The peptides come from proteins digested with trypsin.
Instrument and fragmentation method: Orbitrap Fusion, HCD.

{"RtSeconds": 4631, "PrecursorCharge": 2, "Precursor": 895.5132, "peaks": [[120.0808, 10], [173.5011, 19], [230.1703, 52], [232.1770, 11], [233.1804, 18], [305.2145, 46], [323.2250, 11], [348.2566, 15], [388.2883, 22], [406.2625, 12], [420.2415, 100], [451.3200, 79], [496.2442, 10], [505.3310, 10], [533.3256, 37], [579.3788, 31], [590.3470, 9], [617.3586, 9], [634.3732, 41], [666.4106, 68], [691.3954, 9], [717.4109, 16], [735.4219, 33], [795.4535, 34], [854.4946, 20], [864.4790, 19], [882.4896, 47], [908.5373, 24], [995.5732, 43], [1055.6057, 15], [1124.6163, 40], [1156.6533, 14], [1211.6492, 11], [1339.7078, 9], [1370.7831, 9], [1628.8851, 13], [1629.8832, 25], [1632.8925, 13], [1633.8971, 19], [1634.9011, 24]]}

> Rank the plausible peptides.
[TMTpro]-DLTTFLESQK[TMTpro], probability 99%

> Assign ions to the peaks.
451.32 y1
579.38 y2
666.41 y3
795.45 y4
908.54 y5
1055.61 y6
1156.65 y7
1370.78 y9
420.24 b1
533.33 b2
634.37 b3
735.42 b4
882.49 b5
995.57 b6
1124.62 b7
1211.65 b8
1339.71 b9
717.41 b4-H2O
864.48 b5-H2O
505.33 a2
854.49 a5
120.08 imm F
305.21 cleaved tag